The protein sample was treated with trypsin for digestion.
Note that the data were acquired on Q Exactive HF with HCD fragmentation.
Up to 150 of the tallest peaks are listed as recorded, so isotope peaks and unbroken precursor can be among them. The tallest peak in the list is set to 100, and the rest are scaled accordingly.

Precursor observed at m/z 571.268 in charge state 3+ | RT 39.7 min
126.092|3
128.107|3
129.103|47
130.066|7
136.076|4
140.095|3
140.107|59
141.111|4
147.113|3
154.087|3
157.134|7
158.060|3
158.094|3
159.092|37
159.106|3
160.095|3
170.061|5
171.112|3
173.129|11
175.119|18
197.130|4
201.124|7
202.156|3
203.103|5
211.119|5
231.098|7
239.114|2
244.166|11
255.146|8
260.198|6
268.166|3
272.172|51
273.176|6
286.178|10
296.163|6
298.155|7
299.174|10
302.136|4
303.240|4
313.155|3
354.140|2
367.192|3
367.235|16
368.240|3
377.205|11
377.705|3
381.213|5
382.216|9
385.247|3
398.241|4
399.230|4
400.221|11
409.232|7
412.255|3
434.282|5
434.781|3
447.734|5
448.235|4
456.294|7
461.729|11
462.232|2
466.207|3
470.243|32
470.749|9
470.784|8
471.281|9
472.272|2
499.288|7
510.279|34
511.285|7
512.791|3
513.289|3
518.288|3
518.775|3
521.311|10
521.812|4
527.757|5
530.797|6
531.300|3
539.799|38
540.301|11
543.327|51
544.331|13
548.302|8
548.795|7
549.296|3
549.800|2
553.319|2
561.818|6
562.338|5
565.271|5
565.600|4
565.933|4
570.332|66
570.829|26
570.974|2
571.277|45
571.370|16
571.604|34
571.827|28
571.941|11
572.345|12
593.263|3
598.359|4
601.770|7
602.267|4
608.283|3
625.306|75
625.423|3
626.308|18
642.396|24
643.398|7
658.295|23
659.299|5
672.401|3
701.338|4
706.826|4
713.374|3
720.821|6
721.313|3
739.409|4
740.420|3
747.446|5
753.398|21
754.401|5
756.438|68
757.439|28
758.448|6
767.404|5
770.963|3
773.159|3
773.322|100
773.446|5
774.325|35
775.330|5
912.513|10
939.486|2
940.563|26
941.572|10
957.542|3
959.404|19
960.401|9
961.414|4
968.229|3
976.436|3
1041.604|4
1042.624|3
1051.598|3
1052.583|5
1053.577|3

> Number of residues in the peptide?
Its length is 13 residues.

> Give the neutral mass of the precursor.
It is 1710.782 Da, since (m/z − 1.00728) × 3 gives that value.

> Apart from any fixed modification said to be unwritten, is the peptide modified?
The answer is no.

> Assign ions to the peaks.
{"175.119": "y1 +R", "272.172": "y2 +P", "409.232": "y3 +H", "510.279": "y4 +T", "625.306": "y5 +D", "313.155": "y5^2", "753.398": "y6 +K", "377.205": "y6^2", "939.486": "y7 +W", "470.243": "y7^2", "527.757": "y8^2 +D", "658.295": "b5", "773.322": "b6 +D", "959.404": "b7 +W", "601.770": "b9^2 +KD", "720.821": "b11^2 +TH", "158.094": "y1-NH3", "255.146": "y2-NH3", "608.283": "y5-NH3", "461.729": "y7-NH3^2", "211.119": "b2-NH3", "565.271": "parent-H2O^3", "239.114": "internal TH", "354.140": "internal DTH", "159.092": "imm. W", "160.095": "imm. W 13C", "273.176": "y2 13C", "377.705": "y6^2 13C", "462.232": "y7-NH3^2 13C", "470.749": "y7^2 13C", "511.285": "y4 13C", "565.600": "parent-H2O^3 13C", "565.933": "parent-H2O^3 13C2", "602.267": "b9^2 13C", "626.308": "y5 13C", "659.299": "b5 13C", "754.401": "y6 13C", "774.325": "b6 13C", "775.330": "b6 13C2", "960.401": "b7 13C"}

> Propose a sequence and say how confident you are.
* AREWDDWKDTHPR | near certain, 99%

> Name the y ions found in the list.
y1, y2, y3, y4, y5, y6, y7 and y8.

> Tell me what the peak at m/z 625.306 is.
Peak at m/z 625.306, assigned y5: the last 5 residues (DTHPR), charge 1+.

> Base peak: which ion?
The ion b6 gives the peak at m/z 773.322; it corresponds to the first 6 residues (AREWDD), charge 1+.